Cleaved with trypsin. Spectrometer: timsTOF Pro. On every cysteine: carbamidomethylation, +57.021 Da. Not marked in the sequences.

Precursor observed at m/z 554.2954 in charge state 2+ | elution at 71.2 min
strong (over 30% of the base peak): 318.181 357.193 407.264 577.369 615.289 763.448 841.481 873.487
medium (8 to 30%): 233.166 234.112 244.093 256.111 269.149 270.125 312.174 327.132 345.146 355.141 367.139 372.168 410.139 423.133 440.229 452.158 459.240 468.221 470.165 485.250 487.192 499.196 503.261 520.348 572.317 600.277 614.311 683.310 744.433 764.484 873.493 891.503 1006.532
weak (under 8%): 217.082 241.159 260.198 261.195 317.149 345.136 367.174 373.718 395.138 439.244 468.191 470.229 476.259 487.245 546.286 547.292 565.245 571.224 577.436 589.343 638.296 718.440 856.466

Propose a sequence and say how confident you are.
TDQWGLFLK
Certainty: near certain

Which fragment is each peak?
b2 (217.082) | y2 (260.198) | internal GLF (318.181) | b3-H2O (327.132) | b3 (345.136) | internal WGL (357.193) | internal QWG (372.168) | y6-NH3^2+ (373.718) | y3 (407.264) | internal QWGL (485.250) | internal DQWG (487.192) | y4 (520.348) | y5 (577.369) | b6-H2O (683.310) | y6 (763.448) | y7 (891.503) | y8 (1006.532)

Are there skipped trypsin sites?
No missed sites.

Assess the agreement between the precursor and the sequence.
Expected m/z 554.2953; deviation +0.2 ppm.